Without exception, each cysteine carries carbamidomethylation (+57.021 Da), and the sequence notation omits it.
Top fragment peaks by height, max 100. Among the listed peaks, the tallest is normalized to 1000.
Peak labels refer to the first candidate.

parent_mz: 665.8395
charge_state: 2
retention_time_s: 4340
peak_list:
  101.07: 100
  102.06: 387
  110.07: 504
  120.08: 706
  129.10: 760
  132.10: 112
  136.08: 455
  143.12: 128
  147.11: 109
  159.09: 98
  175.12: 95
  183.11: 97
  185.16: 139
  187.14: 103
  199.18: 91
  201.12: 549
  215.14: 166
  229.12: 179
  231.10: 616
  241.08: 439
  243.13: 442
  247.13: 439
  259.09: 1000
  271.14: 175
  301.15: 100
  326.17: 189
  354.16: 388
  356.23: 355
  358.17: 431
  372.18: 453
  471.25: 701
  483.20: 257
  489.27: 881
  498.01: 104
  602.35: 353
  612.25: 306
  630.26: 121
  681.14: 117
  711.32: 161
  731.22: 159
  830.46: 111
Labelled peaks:
* 132.10 = y1
* 247.13 = y2
* 489.27 = y3
* 602.35 = y4
* 830.46 = y6
* 259.09 = b2
* 372.18 = b3
* 630.26 = b5
* 229.12 = y2-H2O
* 471.25 = y3-H2O
* 241.08 = b2-H2O
* 354.16 = b3-H2O
* 483.20 = b4-H2O
* 612.25 = b5-H2O
* 711.32 = b6-H2O
* 102.06 = a1
* 231.10 = a2
* 215.14 = int. EL-CO
* 243.13 = int. EL
* 356.23 = int. IK(gg)
* 358.17 = int. K(gg)D
Candidates, best first:
- EELEEVIK(gg)DI | very high, 99%
PTMs: a diglycine remnant of ubiquitin on K8
Elemental formula: C57H95N13O23
Monoisotopic mass: 1329.6664 Da
Precursor error: -1.4 ppm
Matched intensity: 63%
Bonds covered: 8 of 9

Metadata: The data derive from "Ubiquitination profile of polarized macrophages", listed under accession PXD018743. Sample origin: Mus musculus. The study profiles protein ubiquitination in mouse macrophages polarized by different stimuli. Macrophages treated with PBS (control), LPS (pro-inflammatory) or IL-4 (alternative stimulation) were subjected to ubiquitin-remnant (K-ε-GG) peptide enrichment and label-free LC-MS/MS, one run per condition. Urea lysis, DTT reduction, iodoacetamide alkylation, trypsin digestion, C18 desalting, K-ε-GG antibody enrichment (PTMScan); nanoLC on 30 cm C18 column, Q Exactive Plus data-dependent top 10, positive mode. Sample details: material: macrophages; treatment: lipopolysaccharide; extract: K-ε-GG ubiquitin remnant peptide enrichment. The peptides result from digestion with trypsin. Peptide fragmentation: HCD.